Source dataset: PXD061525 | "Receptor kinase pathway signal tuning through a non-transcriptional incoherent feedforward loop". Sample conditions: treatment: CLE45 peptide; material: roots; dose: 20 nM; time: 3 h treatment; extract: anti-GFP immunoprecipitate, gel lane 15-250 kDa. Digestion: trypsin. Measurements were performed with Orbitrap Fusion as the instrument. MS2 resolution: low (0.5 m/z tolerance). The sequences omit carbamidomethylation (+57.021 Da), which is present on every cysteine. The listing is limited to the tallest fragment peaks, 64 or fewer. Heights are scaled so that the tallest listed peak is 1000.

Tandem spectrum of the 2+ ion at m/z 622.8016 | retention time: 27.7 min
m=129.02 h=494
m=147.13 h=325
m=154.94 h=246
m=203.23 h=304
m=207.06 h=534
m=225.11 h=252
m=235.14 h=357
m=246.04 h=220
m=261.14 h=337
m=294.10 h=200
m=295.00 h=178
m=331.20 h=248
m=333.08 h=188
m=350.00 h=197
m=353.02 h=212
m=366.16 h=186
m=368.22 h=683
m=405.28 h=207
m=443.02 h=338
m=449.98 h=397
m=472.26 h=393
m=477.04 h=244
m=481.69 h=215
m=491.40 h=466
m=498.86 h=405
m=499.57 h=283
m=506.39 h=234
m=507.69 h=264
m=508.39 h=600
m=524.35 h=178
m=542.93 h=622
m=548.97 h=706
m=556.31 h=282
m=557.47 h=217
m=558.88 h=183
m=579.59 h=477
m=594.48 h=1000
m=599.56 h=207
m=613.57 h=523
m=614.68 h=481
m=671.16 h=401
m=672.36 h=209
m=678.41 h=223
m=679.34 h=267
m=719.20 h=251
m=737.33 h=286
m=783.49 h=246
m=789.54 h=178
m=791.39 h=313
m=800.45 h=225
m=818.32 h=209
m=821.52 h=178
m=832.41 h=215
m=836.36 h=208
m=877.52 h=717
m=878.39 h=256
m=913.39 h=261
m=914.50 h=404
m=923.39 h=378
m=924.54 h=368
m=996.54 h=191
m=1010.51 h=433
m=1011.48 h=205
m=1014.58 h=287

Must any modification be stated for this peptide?
No modifications to list.

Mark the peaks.
y1 = 147.13; a2 = 203.23; y2 = 261.14; b3 = 368.22; y4 = 491.40; y9²⁺ = 507.69; precursor-H2O²⁺ = 613.57; y6 = 719.20; y8 = 877.52; y8 iso1 = 878.39; y9-H2O = 996.54; y9 = 1014.58

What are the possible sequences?
#1 MVHSALDTENK (confidence 99%)

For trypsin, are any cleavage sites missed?
None were missed.

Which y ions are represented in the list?
y1, y2, y4, y6, y8 and y9.

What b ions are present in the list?
b3.

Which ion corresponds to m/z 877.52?
The peak at m/z 877.52 is the ion y8, which here means the last 8 residues (SALDTENK), charge 1+.